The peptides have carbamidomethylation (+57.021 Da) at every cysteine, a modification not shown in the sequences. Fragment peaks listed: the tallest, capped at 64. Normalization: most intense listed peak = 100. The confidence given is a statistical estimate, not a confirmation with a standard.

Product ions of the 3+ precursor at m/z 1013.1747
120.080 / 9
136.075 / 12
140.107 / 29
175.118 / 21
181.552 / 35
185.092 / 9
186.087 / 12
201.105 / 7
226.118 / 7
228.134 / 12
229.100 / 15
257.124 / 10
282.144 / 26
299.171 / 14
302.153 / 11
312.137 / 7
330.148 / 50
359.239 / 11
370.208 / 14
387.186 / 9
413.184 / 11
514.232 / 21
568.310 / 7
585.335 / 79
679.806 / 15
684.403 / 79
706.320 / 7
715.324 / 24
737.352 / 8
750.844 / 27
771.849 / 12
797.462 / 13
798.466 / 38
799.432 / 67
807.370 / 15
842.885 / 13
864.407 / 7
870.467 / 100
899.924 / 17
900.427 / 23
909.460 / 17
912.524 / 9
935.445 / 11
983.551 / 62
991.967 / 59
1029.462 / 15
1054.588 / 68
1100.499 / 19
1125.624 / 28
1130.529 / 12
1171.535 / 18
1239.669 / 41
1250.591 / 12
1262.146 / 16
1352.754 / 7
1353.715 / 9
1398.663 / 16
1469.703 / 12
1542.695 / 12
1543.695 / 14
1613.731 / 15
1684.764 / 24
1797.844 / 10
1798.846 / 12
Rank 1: [+43.0058]-AAPMTPAARPEDYEAALNAALADVPELAR
Estimated confidence: medium, 70%
Neutral mass: 3036.502 Da
Annotated peaks:
mz,ion
175.118,y1
359.239,y3
585.335,y5
684.403,y6
799.432,y7
870.467,y8
983.551,y9
1054.588,y10
1125.624,y11
1239.669,y12
1352.754,y13
1262.146,y24++
186.087,b2
1543.695,b14
1798.846,b17
899.924,b17++
568.310,y5-NH3
201.105,PM-CO internal
228.134,LN internal
229.100,PM internal
257.124,NAA internal
299.171,ALN internal
312.137,PMT-H2O internal
330.148,PMT internal
370.208,AALN internal
136.075,immonium Y
900.427,b17++ isotope

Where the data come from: Species in the dataset: Escherichia coli and Homo sapiens. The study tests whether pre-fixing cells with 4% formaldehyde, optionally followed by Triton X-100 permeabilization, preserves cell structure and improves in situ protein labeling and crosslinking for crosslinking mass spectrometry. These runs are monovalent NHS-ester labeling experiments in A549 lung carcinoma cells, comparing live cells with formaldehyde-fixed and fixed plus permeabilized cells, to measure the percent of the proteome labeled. The sample: strain: A549; material: cells; treatment: no fixation; dose: 1 mM labeling reagent; time: 30 min labeling; medium: Ham's F-12K with 10% FBS. Protease for the digest: trypsin. The instrument in this experiment was Orbitrap Eclipse; ions were fragmented by HCD.